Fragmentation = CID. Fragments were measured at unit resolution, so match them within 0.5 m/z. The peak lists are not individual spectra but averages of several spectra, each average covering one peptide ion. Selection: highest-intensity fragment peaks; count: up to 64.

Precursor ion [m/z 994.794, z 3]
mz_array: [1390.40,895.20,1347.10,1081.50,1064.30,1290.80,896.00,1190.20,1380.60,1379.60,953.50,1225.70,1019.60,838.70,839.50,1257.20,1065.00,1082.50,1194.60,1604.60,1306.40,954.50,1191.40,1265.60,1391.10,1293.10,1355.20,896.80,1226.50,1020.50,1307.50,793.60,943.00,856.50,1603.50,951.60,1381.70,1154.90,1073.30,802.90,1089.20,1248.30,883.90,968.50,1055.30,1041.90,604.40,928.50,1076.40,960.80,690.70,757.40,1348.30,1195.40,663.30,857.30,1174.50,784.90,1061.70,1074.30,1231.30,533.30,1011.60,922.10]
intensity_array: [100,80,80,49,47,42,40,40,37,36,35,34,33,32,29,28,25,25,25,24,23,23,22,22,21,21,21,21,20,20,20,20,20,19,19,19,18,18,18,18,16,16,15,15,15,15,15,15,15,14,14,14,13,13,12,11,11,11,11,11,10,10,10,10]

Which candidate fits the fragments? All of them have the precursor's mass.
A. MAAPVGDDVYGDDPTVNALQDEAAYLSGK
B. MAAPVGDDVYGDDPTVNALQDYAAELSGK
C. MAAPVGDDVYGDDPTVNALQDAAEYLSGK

Best fit: B

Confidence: confident, 99%
Assignments:
533.30  y5+
604.40  y6+
953.50  y9+
1081.50  y10+
1194.60  y11+
1265.60  y12+
1379.60  y13+
1064.30  y20++
1257.20  y24++
1355.20  y26++
1391.10  y27++
757.40  b8+
856.50  b9+
1019.60  b10+
1076.40  b11+
1603.50  b16+
895.20  b18++
951.60  b19++
1073.30  b21++
1154.90  b22++
1190.20  b23++
1225.70  b24++
1347.10  b26++
1390.40  b27++
838.70  y16++ or y8+
1306.40  b13+ or y25++
954.50  y9+ iso1
1020.50  b10+ iso1
1082.50  y10+ iso1
1195.40  y11+ iso1
1380.60  y13+ iso1